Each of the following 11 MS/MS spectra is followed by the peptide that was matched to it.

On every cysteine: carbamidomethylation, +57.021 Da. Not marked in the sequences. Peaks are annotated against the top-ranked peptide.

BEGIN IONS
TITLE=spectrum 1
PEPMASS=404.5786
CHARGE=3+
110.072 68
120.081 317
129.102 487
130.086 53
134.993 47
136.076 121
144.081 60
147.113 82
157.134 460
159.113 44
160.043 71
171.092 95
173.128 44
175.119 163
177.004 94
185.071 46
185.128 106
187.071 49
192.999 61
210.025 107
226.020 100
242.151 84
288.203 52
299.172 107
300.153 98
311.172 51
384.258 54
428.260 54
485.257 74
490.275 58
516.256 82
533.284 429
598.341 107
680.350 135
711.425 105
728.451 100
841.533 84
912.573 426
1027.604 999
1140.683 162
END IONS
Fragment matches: y9+ 1027.604; a2+ 157.134; y8+ 912.573; y1+ 175.119; y10+ 1140.683; y5-NH3+ 598.341; b2+ 185.128; y6-NH3+ 711.425; y6+ 728.451; b3+ 300.153; y7+ 841.533; y4-NH3+ 485.257; int(DA) 187.071
Shortlist:
1. ALDAILLGNRR (0.99)
Precursor mass error: -0.5 ppm; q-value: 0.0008

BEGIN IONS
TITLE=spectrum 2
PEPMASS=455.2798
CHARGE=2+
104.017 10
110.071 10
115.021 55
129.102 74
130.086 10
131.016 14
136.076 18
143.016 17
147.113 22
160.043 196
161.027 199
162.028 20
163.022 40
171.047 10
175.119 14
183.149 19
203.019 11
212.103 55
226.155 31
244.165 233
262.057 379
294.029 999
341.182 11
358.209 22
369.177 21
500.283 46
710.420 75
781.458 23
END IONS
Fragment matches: y6+ 710.420; y4+ 500.283; y7+ 781.458; y1+ 175.119
Shortlist:
1. KAPLPEVR (0.90)
Precursor mass error: +0.8 ppm; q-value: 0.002

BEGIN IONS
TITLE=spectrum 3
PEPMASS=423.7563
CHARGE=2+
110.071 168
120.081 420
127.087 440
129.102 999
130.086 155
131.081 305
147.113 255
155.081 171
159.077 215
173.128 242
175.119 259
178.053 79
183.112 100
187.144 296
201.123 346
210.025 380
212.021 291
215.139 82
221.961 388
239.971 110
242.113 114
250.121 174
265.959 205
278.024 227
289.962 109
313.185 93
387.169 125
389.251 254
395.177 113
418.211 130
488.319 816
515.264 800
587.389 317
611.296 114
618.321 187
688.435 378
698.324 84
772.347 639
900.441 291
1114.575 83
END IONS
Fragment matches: y4+ 488.319; y6+ 688.435; y5+ 587.389; a2+ 131.081; y1+ 175.119; y3+ 389.251; b2+ 159.077; b3-H2O+ 242.113
Shortlist:
1. SATVVITR (0.99)
Precursor mass error: +1.2 ppm; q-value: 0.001

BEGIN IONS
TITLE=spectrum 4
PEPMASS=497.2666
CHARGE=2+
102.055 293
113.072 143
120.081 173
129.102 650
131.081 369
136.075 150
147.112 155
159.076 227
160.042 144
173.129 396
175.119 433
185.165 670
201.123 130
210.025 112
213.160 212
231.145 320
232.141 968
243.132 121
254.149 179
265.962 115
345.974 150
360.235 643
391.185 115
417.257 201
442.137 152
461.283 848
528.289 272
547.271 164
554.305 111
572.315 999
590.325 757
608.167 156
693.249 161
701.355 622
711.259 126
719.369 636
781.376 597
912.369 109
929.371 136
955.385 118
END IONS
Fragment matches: a2+ 185.165; y1-H2O+ 129.102; y7+ 781.376; immonium E 102.055; b2+ 213.160; y5+ 547.271; y1+ 147.112; immonium Y 136.075; y3+ 391.185
Shortlist:
1. LVAYGVDEK (0.95)
Precursor mass error: +0.8 ppm; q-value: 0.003

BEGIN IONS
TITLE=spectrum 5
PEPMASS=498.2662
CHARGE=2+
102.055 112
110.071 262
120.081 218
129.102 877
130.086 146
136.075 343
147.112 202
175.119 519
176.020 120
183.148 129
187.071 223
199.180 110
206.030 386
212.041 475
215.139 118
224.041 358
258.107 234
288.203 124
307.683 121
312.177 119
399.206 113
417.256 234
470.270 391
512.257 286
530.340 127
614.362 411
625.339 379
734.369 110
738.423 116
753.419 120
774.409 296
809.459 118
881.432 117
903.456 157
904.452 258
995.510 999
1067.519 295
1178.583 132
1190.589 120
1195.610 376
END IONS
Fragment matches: y1+ 175.119; y5+ 625.339; y4+ 512.257; immonium H 110.071; b3+ 258.107; b2+ 187.071; y2+ 312.177; y7+ 809.459; y6+ 738.423; immonium E 102.055
Shortlist:
1. GEALLAEHR (0.99)
Precursor mass error: -1.8 ppm; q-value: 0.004

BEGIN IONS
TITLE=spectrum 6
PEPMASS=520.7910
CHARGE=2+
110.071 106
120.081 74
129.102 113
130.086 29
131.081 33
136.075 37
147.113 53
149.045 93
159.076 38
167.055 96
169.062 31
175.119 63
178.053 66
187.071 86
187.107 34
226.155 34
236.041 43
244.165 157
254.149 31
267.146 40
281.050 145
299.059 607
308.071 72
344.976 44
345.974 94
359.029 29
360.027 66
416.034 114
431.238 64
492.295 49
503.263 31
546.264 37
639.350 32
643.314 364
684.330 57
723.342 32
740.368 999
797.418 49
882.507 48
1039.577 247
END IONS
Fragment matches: y2+ 244.165; y1-H2O+ 129.102; immonium H 110.071; b7+ 684.330; y1+ 147.113; b8+ 797.418; y8+ 882.507; b2+ 159.076; y2-H2O+ 226.155; a2+ 131.081; y1-NH3+ 130.086
Shortlist:
1. ASTSSHLIPK (0.90)
Precursor mass error: +1.2 ppm; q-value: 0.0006

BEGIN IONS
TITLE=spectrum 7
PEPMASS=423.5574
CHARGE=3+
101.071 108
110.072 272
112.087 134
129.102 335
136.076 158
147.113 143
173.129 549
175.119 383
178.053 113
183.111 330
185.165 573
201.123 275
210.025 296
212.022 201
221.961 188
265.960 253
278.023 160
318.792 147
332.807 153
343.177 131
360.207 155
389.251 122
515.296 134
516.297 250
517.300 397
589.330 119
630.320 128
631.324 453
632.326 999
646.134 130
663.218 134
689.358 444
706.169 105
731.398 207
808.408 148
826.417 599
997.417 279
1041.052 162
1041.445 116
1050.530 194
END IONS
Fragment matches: y7+ 826.417; a2+ 173.129; y6+ 689.358; y1+ 175.119; b2-H2O+ 183.111; b2+ 201.123; immonium H 110.072; y9-H2O+ 1050.530; y7-H2O+ 808.408; immonium R-NH3 112.087
Shortlist:
1. TVEIHSNEIAR (0.90)
Precursor mass error: -1.3 ppm; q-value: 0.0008

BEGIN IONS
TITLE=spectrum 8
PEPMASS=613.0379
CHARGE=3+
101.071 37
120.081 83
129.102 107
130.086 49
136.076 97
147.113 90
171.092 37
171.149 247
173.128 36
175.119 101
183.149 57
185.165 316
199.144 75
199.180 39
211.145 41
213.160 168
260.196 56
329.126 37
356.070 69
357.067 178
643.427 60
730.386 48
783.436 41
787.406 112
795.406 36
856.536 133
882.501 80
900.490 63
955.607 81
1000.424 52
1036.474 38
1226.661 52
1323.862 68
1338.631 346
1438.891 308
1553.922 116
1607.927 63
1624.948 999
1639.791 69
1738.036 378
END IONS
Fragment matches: y15+ 1624.948; y16+ 1738.036; a2+ 185.165; y13+ 1438.891; int(VV-CO) 171.149; b2+ 213.160; y8+ 856.536; y14+ 1553.922; y1+ 175.119; y9+ 955.607; b8+ 882.501; int(VV) 199.144; y12+ 1323.862; y15-NH3+ 1607.927; y5+ 643.427; b7+ 783.436
Shortlist:
1. VLADDRLVVGGVNLIKR (0.99)
Precursor mass error: -1.4 ppm; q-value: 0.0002

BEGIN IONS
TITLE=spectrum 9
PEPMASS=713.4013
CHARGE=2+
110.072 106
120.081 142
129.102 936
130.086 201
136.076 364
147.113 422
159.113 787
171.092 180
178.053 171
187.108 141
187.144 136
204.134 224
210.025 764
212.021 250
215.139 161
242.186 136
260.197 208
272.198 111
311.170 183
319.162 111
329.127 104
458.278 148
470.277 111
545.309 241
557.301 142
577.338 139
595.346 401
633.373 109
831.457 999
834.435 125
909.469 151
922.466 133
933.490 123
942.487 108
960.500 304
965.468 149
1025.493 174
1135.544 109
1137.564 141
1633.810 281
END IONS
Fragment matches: y8+ 831.457; y1-H2O+ 129.102; y1+ 147.113; b5+ 595.346; y9+ 960.500; y1-NH3+ 130.086; b8-H2O++ 458.278; b5-H2O+ 577.338; y9-H2O+ 942.487
Shortlist:
1. (pyro)-QLLKEPQLTSSAK (0.90)
Precursor mass error: +0.4 ppm; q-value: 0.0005

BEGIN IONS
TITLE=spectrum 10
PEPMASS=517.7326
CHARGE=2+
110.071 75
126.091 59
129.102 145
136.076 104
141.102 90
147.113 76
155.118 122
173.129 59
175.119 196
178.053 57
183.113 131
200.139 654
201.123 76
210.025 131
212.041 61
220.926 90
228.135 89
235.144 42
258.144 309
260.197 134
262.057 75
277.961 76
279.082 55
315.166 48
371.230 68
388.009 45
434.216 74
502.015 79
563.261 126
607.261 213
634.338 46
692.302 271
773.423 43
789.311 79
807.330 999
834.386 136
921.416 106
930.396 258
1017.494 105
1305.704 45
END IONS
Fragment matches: y6+ 807.330; a2+ 200.139; y5+ 692.302; y1+ 175.119; y4+ 563.261; b2+ 228.135; y3+ 434.216; a3+ 315.166
Shortlist:
1. NIDEECVR (0.99)
Precursor mass error: +0.8 ppm; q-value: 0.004

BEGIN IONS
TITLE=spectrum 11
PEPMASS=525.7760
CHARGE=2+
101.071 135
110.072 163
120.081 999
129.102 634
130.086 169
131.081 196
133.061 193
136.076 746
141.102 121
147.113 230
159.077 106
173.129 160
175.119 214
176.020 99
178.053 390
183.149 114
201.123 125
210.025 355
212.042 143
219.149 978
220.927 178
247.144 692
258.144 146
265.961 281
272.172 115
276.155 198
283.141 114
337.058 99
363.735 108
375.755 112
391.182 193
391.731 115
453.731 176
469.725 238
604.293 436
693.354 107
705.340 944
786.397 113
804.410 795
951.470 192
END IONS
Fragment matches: immonium F 120.081; a2+ 219.149; y7+ 705.340; y8+ 804.410; b2+ 247.144; y1-H2O+ 129.102; y6+ 604.293; y1+ 147.113; y2+ 276.155; int(TG-CO) 131.081; y3+ 391.182; y9+ 951.470; y1-NH3+ 130.086; int(VT-CO) 173.129; y2-H2O+ 258.144; int(VT) 201.123; y8-H2O+ 786.397; int(TG) 159.077
Shortlist:
1. VFVTGGVDEK (0.99)
Precursor mass error: -1.8 ppm; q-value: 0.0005

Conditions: The peptides come from proteins digested with trypsin. The peak lists were processed by MaxQuant, which moves fragments of known charge to their 1+ m/z.